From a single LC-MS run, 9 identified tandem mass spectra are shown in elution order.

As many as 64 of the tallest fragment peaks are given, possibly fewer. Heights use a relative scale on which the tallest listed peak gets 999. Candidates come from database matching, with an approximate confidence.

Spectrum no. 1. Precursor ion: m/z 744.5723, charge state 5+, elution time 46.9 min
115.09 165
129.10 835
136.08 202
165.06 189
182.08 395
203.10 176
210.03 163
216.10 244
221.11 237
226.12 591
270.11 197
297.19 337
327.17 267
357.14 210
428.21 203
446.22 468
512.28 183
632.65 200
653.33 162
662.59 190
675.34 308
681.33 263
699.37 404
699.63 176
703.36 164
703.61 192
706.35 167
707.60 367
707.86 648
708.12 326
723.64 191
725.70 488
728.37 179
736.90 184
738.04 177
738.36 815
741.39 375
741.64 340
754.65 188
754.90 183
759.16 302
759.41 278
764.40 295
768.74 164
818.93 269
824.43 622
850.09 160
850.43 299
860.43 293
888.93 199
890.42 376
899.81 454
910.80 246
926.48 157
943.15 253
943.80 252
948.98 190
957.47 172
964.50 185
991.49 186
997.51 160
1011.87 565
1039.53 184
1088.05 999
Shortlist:
- SQKSVSESGPGDSPAKPPEGSAGVARSQPPVAHAGQVY isolated at M+2 (prob. 0.90)
Modifications: none; Elemental formula: C158H250N48O56; Backbone bonds with an ion: 10 of 37; Source protein: Caskin-1 (CASKIN1, Q8WXD9)
Peak assignments:
imm Y: 136.08
y1: 182.08
b2: 216.10
internal-PGD: 270.11
internal-PAK: 297.19
b3-17: 327.17
internal-PGDS: 357.14
b5-18: 512.28
y22(3+): 725.70
b7-18: 728.37
y16(2+): 818.93
y25(3+): 824.43
b9: 890.42
y28(3+): 910.80
y19(2+): 926.48
y29(3+): 943.15
b31(3+): 991.49
y21(2+): 1039.53
y22(2+): 1088.05

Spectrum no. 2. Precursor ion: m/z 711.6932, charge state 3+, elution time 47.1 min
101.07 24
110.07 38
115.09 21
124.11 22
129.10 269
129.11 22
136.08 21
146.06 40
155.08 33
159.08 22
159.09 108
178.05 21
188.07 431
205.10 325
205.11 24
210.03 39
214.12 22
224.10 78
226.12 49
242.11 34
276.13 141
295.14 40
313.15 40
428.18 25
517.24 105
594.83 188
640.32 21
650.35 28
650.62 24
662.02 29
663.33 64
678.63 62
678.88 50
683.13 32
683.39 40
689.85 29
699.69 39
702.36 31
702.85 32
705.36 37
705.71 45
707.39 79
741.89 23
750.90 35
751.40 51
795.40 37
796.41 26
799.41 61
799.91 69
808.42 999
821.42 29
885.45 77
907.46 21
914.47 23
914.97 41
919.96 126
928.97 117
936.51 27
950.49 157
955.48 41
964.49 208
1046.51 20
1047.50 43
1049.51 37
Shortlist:
- APVGRAPRPSAQPQSDPGSAW isolated at M+1 (prob. 0.90)
Modifications: none; Elemental formula: C92H142N30O29; Backbone bonds with an ion: 7 of 20; Source protein: Dendrin (DDN, O94850)
Peak assignments:
imm Q: 101.07
internal-PG: 155.08
imm W: 159.09
y1: 205.10
internal-PGS-18: 224.10
internal-QP: 226.12
internal-PGS: 242.11
y2: 276.13
internal-PQS-18: 295.14
internal-PQS: 313.15
internal-PQSD: 428.18
y5: 517.24
b12(2+): 594.83
p-18(3+): 705.36
b14(2+): 707.39
b15-18(2+): 741.89
b15(2+): 750.90
b15(2+)+i: 751.40
b16-18(2+): 799.41
b16-17(2+): 799.91
b16(2+): 808.42
b18(2+): 885.45
b19-18(2+): 919.96
b19(2+): 928.97
b20-18(2+): 955.48
b20(2+): 964.49

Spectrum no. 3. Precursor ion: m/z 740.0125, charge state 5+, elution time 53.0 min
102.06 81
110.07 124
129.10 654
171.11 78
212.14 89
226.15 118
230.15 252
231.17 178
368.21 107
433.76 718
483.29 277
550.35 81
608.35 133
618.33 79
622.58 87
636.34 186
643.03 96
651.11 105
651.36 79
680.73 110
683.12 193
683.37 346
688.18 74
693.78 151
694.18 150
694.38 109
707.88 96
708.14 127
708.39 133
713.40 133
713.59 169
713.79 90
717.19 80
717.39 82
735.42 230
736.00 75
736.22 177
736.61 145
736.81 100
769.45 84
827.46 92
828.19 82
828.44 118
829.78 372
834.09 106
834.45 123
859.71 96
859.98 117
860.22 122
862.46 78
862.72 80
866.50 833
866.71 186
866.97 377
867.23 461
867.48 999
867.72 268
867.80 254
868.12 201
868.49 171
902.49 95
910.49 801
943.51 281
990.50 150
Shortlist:
- TKSSKEESLPKPKEKTKLGSSSEIEVPAKTTHVL isolated at M+2 (prob. 0.90)
Modifications: none; Elemental formula: C161H277N43O55; Backbone bonds with an ion: 10 of 33; Source protein: MICOS complex subunit MIC27 (APOOL, Q6UXV4)
Peak assignments:
imm E: 102.06
imm H: 110.07
internal-LG: 171.11
b2-18: 212.14
internal-PK: 226.15
b2: 230.15
y2: 231.17
y8(2+): 433.76
y9(2+): 483.29
internal-PAKTTH: 636.34
b17(3+): 643.03
b18(3+): 680.73
y32(5+): 693.78
p-18(5+): 736.00
y7: 769.45
b23(3+): 829.78
y8: 866.50
b24(3+): 867.48
b25(3+): 910.49
b26(3+): 943.51
b9: 990.50

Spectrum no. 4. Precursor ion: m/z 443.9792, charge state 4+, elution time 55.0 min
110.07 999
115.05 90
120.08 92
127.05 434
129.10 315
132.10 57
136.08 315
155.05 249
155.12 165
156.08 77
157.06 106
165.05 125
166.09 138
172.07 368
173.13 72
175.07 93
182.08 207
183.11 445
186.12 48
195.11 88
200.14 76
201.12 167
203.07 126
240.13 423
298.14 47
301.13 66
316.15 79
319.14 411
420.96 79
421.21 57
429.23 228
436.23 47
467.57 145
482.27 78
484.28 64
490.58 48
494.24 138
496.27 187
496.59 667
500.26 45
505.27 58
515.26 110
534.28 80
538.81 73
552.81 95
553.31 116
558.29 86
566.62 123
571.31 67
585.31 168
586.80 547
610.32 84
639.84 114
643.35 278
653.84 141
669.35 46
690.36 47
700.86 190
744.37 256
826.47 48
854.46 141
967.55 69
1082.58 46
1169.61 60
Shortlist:
- GNISDLGKGRQMPVHY isolated at M+1 (prob. 0.99)
Modifications: none; Elemental formula: C76H122N24O23S; Backbone bonds with an ion: 10 of 15; Source protein: 2-oxoisovalerate dehydrogenase subunit alpha, mitochondrial (BCKDHA, P12694)
Peak assignments:
imm H: 110.07
imm Y: 136.08
b2-17: 155.05
b2: 172.07
internal-IS-28: 173.13
internal-SD-28: 175.07
y1: 182.08
internal-IS-18: 183.11
internal-GK: 186.12
internal-IS: 201.12
internal-SD: 203.07
internal-ISD-18: 298.14
y2-18: 301.13
internal-ISD: 316.15
y2: 319.14
y11(3+): 429.23
y12(3+): 467.57
y8(2+): 494.24
y13(3+): 496.59
y4: 515.26
y14(3+): 534.28
y9(2+): 558.29
y10(2+): 586.80
y11(2+): 643.35
y12(2+): 700.86
y13(2+): 744.37

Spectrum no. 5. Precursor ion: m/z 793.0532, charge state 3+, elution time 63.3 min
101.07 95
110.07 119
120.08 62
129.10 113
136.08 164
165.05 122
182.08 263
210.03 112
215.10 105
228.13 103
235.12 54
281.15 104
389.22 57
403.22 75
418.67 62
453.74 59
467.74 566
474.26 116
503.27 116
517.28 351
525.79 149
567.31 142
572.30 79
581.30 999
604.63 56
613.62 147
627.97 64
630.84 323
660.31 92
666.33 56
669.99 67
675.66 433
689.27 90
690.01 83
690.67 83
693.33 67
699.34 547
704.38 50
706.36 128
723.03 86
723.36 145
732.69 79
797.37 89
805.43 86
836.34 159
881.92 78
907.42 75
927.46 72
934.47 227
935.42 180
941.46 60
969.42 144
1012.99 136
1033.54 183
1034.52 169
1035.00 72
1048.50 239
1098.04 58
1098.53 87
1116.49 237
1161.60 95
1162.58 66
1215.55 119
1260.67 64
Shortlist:
- VDTPRHVEVQVFGDHHGNAVY isolated at M+1 (prob. 0.99)
Modifications: none; Elemental formula: C105H154N32O32; Backbone bonds with an ion: 14 of 20; Source protein: Methylcrotonoyl-CoA carboxylase subunit alpha, mitochondrial (MCCC1, Q96RQ3)
Peak assignments:
imm Q: 101.07
imm H: 110.07
imm F: 120.08
imm Y: 136.08
y1: 182.08
b2: 215.10
internal-VQ: 228.13
y2: 281.15
b7(2+): 403.22
b8(2+): 467.74
b9(2+): 517.28
b10-18(2+): 572.30
b10(2+): 581.30
b11(2+): 630.84
y6: 660.31
b12(2+): 704.38
b6: 706.36
y7: 797.37
b7: 805.43
b16(2+): 927.46
b8: 934.47
y9: 969.42
b18(2+): 1012.99
b9: 1033.54
b19(2+): 1048.50
b20(2+): 1098.04
b20(2+)+i: 1098.53
y10: 1116.49
b10: 1161.60
y11: 1215.55
b11: 1260.67

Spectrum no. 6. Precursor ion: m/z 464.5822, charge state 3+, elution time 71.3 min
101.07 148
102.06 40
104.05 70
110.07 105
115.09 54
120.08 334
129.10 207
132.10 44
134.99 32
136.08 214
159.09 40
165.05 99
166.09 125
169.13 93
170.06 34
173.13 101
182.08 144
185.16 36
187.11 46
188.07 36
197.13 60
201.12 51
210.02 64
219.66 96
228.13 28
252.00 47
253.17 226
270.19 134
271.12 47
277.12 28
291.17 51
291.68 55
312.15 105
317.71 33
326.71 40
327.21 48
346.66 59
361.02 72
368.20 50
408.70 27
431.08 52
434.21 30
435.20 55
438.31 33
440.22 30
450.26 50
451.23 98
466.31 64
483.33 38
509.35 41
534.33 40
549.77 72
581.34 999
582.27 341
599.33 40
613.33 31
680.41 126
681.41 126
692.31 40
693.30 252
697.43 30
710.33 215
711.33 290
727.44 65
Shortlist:
- LRPVDVQMREF isolated at M+2 (prob. 0.99)
Modifications: none; Elemental formula: C61H100N18O17S; Backbone bonds with an ion: 7 of 10; Source protein: Serine/threonine-protein kinase TBK1 (TBK1, Q9UHD2)
Peak assignments:
imm Q: 101.07
imm E: 102.06
imm M: 104.05
imm F: 120.08
y1: 166.09
internal-PV-28: 169.13
internal-PV: 197.13
internal-VQ: 228.13
b2-17: 253.17
b2: 270.19
y2-18: 277.12
b5(2+): 291.17
b5(2+)+i: 291.68
internal-PVD: 312.15
y5-18(2+): 346.66
y3-17: 434.21
y3: 451.23
b4: 466.31
b5: 581.34
y4: 582.27
b6: 680.41
b6+i: 681.41
y5-18: 692.31
y5-17: 693.30
y5: 710.33
y5+i: 711.33

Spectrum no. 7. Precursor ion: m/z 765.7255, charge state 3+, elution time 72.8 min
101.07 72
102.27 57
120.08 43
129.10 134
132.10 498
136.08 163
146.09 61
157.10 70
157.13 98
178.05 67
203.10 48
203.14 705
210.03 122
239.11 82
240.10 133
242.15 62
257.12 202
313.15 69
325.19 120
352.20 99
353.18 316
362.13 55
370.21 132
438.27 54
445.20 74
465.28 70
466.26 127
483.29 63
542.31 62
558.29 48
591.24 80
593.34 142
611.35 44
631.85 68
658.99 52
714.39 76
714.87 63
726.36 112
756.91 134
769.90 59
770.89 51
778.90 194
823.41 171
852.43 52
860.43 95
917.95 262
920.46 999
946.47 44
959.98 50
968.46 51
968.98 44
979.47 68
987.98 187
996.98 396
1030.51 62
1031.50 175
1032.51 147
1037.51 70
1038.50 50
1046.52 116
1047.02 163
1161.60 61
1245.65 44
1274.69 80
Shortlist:
- TTNQIRKDLSSPSQYDTGVAL isolated at M+1 (prob. 0.99)
Modifications: none; Elemental formula: C97H160N28O36; Backbone bonds with an ion: 11 of 20; Source protein: AP-3 complex subunit delta-1 (AP3D1, O14617)
Peak assignments:
imm Q: 101.07
y1: 132.10
imm Y: 136.08
b2: 203.10
y2: 203.14
internal-PSQ: 313.15
b4: 445.20
b5: 558.29
internal-PSQYD: 591.24
b6: 714.39
b13(2+): 714.87
b14-18(2+): 769.90
b14(2+): 778.90
b15(2+): 860.43
b16(2+): 917.95
b18-18(2+): 987.98
b18(2+): 996.98
b19-18(2+): 1037.51
b19(2+): 1046.52
b19(2+)+i: 1047.02

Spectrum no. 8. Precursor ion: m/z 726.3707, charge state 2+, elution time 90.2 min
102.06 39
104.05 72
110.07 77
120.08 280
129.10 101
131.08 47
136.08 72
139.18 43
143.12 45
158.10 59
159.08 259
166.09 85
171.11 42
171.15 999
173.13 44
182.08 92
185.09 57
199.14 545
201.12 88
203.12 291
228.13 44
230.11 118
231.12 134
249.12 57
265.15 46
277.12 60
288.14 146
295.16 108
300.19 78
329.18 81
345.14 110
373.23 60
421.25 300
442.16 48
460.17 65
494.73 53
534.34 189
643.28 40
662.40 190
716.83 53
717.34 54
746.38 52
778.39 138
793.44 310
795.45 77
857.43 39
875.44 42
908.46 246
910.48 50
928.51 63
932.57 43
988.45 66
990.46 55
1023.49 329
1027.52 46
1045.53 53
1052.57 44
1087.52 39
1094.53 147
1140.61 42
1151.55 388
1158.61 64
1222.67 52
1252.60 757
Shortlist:
- VVTGADDMQIRVF isolated at M+1 (prob. 0.99)
Modifications: none; Elemental formula: C63H103N17O20S; Backbone bonds with an ion: 11 of 12; Source protein: Coatomer subunit beta' (COPB2, P35606)
Peak assignments:
imm M: 104.05
imm F: 120.08
internal-TG-28: 131.08
internal-TG: 159.08
y1: 166.09
a2: 171.15
internal-VT-28: 173.13
b2: 199.14
internal-VT: 201.12
internal-TGA: 230.11
y2: 265.15
b3: 300.19
internal-VTGA: 329.18
internal-TGAD: 345.14
y3: 421.25
y4: 534.34
y5: 662.40
y6: 793.44
y7: 908.46
y8: 1023.49
y9: 1094.53
y10: 1151.55
y11: 1252.60

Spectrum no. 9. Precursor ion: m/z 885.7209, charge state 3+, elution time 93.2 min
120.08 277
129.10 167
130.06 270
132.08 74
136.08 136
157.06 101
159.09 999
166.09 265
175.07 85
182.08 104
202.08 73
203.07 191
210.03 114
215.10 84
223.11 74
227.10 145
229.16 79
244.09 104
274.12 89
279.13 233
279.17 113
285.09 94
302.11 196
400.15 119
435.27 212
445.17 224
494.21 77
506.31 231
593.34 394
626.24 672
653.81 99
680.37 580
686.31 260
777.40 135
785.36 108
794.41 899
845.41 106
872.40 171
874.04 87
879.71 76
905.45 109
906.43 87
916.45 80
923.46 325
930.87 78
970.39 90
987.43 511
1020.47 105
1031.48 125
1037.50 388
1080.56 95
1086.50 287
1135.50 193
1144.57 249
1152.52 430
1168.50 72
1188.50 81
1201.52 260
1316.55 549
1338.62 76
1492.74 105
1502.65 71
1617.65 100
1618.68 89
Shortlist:
- SDVNNRWDVDDWDNENSSARLF isolated at M+1 (prob. 0.99)
Modifications: none; Elemental formula: C112H160N34O42; Backbone bonds with an ion: 17 of 21; Source protein: Spectrin beta chain, non-erythrocytic 1 (SPTBN1, Q01082)
Peak assignments:
imm F: 120.08
imm W: 159.09
y1: 166.09
a2: 175.07
internal-NS: 202.08
b2: 203.07
internal-DV: 215.10
internal-NE: 244.09
y2: 279.17
y3: 435.27
internal-NENS: 445.17
b8(2+): 494.21
y4: 506.31
y5: 593.34
y6: 680.37
b6: 686.31
y7-17: 777.40
y7: 794.41
b7: 872.40
p-17(3+): 879.71
y8-18: 905.45
y8-17: 906.43
y8: 923.46
b15(2+): 930.87
b8-17: 970.39
b8: 987.43
y9-17: 1020.47
y9: 1037.50
b9: 1086.50
y10-17: 1135.50
y10: 1152.52
y19-17(2+): 1168.50
b20(2+): 1188.50
b10: 1201.52
b11: 1316.55
y11: 1338.62
b13: 1617.65

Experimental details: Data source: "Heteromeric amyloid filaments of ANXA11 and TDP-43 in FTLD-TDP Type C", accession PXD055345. Sample source (organism): Homo sapiens. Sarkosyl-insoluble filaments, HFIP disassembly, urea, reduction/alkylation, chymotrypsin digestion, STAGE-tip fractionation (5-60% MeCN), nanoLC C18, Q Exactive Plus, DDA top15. Conditions of this sample: material: prefrontal cortex, sarkosyl-insoluble filament extract; clinical group: FTLD-TDP type C; extract: sarkosyl-insoluble, chymotrypsin digest; fraction: 4. The digesting enzyme was chymotrypsin. Spectra from Q Exactive Plus, fragmentation method HCD.